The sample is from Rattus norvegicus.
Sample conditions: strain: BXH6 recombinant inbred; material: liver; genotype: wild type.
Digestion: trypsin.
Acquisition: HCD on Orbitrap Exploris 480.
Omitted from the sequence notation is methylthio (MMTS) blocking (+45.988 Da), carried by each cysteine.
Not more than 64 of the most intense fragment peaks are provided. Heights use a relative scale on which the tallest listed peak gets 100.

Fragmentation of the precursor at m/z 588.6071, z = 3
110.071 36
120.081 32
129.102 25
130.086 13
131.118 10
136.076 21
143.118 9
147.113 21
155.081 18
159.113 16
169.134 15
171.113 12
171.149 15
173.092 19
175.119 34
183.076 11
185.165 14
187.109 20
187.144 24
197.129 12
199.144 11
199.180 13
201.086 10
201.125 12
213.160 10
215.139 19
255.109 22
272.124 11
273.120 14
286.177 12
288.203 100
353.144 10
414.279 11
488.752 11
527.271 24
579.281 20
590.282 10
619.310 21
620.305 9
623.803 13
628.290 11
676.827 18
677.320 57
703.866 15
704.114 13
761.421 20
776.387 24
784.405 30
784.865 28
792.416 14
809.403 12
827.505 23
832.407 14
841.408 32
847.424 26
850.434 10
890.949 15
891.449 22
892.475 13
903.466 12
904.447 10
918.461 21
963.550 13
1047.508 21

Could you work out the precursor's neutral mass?
1762.799 Da; that is (m/z − 1.00728) times 3.

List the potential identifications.
EASTEAQEAAVSFMHR (prob. 99%)

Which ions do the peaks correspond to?
ion	m/z
immonium H	110.071
immonium F	120.081
a2	173.092
y1	175.119
b2-H2O	183.076
b2	201.086
int. EAA	272.124
y10-H2O^2	579.281
y4	590.282
y11^2	623.803
y5	677.320
y6	776.387
y7	847.424
y8	918.461
y9	1047.508

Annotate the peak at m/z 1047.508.
The ion y9 gives the peak at m/z 1047.508; it corresponds to the last 9 residues (EAAVSFMHR), charge 1+.

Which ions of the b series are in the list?
b2.

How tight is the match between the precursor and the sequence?
Theoretical m/z = 588.6054, thus error = +2.8 ppm.